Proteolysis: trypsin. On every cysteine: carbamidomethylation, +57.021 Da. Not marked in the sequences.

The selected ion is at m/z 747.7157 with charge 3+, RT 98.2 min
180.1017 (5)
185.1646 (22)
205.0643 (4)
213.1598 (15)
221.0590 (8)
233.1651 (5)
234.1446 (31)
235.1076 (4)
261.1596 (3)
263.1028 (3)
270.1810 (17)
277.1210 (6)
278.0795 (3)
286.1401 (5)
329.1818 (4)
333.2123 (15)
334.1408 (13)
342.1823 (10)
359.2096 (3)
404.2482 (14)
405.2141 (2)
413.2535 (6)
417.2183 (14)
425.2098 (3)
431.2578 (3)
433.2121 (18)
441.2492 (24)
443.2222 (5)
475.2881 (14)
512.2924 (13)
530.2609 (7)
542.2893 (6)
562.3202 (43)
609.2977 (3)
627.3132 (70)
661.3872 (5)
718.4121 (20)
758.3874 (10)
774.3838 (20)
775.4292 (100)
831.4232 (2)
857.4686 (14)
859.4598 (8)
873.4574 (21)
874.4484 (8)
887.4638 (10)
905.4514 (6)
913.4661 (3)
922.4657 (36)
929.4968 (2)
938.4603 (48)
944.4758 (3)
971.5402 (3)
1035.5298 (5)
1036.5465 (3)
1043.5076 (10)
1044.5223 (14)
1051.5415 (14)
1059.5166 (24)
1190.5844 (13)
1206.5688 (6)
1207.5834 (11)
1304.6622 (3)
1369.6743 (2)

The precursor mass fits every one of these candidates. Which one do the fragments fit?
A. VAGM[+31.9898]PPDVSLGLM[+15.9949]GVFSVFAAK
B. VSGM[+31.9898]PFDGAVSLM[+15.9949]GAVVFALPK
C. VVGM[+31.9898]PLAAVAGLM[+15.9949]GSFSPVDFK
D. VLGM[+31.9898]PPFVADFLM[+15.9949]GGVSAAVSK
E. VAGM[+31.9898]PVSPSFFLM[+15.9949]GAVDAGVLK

VLGM[+31.9898]PPFVADFLM[+15.9949]GGVSAAVSK, option D. Matched b and y fragment ions: 0 for A, 0 for B, 0 for C, 19 for D and 0 for E.

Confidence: probable, 90%
Ion assignments:
  775.4292 y9+
  627.3132 b6+
  562.3202 y6+
  922.4657 y10+
  234.1446 y2+
  1059.5166 b10+
  441.2492 internal PPFV
  185.1646 a2+
  873.4574 b8+
  774.3838 b7+
  718.4121 y8+
  433.2121 b4+
  270.1810 b3+
  333.2123 y3+
  213.1598 b2+
  475.2881 y5+
  404.2482 y4+
  334.1408 internal LGM[+31.9898]
  342.1823 internal PPF
  221.0590 internal GM[+31.9898]
  530.2609 b5+
  1206.5688 b11+
  905.4514 y10-NH3+
  661.3872 y7+
  233.1651 internal FL-CO
  286.1401 internal VAD
  205.0643 internal M[+15.9949]G
  235.1076 internal DF-CO
  329.1818 internal VSAA
  609.2977 b6-H2O+
  261.1596 internal FL
  944.4758 b9+
  263.1028 internal DF
  405.2141 a4+